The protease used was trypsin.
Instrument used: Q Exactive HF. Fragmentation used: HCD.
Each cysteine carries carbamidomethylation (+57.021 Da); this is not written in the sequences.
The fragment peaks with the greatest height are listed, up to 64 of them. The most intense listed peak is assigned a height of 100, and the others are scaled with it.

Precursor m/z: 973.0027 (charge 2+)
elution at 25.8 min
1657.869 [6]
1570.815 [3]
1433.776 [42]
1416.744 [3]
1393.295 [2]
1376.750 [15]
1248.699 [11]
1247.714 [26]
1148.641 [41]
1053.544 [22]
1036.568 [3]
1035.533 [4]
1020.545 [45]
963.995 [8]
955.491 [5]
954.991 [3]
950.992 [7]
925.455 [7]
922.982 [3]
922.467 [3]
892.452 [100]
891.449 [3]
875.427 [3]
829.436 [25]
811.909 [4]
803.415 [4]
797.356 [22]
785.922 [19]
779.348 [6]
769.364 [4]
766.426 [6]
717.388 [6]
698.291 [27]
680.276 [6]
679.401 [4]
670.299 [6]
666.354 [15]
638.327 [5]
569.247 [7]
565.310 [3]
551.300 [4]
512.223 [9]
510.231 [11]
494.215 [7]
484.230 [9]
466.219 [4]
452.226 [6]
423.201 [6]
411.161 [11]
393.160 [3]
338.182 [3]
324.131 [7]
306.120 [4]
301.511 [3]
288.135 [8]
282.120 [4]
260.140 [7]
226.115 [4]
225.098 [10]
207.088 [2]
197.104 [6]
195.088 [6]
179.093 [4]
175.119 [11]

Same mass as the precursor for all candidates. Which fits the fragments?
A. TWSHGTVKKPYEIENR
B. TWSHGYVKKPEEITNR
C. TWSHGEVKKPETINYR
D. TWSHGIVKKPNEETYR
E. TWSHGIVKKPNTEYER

Candidate C: TWSHGEVKKPETINYR. Matched ions (b and y): 14 for A, 12 for B, 24 for C, 14 for D and 13 for E.

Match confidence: 0.99
Ions assigned: 892.452 y7+, 1020.545 y8+, 1433.776 y12+, 1148.641 y9+, 698.291 b6+, 1247.714 y10+, 829.436 y14++, 797.356 b7+, 1053.544 b9+, 785.922 y13++, 666.354 y5+, 1376.750 y11+, 175.119 y1+, 411.161 internal-SHGE, 225.098 internal-SH, 484.230 a4+, 512.223 b4+, 963.995 prec-H2O++, 288.135 b2+, 494.215 b4-H2O+, 569.247 b5+, 324.131 internal-HGE, 260.140 a2+, 925.455 b8+, 1657.869 y14+, 670.299 a6+, 452.226 y3+, 197.104 internal-SH-CO, 779.348 b7-H2O+, 423.201 internal-HGEV, 195.088 internal-HG, 680.276 b6-H2O+, 717.388 y12++, 769.364 a7+, 306.120 internal-HGE-H2O, 282.120 internal-SHG, 1035.533 b9-H2O+, 565.310 y4+, 1416.744 y12-NH3+, 875.427 y7-NH3+, 338.182 y2+, 1570.815 y13+, 922.467 y15++, 207.088 internal-SH-H2O